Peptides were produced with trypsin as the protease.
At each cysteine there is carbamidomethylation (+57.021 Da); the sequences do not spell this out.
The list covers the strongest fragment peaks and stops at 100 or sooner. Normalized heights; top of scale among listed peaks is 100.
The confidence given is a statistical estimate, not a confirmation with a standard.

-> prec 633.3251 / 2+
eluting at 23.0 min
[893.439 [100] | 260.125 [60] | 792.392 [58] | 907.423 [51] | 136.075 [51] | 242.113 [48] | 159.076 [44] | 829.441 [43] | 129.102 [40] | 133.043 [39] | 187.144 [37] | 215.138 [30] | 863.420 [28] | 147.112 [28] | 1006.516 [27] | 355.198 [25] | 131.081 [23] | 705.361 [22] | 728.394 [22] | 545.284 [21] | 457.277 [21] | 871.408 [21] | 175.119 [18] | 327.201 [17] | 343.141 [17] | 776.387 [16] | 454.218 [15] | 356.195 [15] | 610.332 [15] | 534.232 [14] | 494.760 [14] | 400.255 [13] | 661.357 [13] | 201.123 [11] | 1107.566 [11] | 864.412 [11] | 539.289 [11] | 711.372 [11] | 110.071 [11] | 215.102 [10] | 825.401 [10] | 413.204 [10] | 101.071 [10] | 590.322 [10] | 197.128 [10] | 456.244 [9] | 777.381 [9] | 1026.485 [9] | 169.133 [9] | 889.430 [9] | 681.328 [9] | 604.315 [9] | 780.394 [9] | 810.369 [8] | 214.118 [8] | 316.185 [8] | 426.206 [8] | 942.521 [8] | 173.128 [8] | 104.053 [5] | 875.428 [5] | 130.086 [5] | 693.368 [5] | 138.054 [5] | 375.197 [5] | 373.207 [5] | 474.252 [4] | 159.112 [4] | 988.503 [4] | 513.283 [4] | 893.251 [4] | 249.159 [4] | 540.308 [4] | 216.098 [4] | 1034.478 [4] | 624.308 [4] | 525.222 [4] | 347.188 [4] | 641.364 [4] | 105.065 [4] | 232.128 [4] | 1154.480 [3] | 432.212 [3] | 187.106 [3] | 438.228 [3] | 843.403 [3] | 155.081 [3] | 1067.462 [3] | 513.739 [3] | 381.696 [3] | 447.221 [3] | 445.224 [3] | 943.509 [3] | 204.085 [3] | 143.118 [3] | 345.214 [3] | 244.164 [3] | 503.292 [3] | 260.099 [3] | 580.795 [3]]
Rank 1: SATLTSTM[+15.9949]GPGVK (near certain)
Precursor error: +1.9 ppm; Bonds covered: 9 of 12; Observed mass: 1264.636 Da; Order taken from the database: S1-A2, P10-V12
Fragment ions: y1 (147.112), y4 (400.255), y5 (457.277), y6 (604.315), y7 (705.361), y8 (792.392), y9 (893.439), y9^2 (447.221), y10 (1006.516), y11 (1107.566), b2 (159.076), b3 (260.125), b4 (373.207), b5 (474.252), y1-H2O (129.102), y1-NH3 (130.086), y7-CH4SO (641.364), y8-CH4SO (728.394), y9-CH4SO (829.441), y9-H2O (875.428), y10-CH4SO (942.521), y10-H2O (988.503), y10-H2O^2 (494.760), y11-H2O^2 (545.284), y12-H2O^2 (580.795), b3-H2O (242.113), b4-H2O (355.198), b5-H2O (456.244), a2 (131.081), a3 (232.128), a4 (345.214), parent-H2O^2 (624.308), int(GP) (155.081), int(TL-CO) (187.144), int(TL-H2O) (197.128), int(TL) (215.138), int(TLT) (316.185), imm(M) (104.053)
Looks chimeric with: ISCPEGTNAYR, 2+, precursor 634.29. Ions: y1 (175.119), b2 (201.123), y6 (681.328), y7 (810.369), y8 (907.423), y9 (1067.462)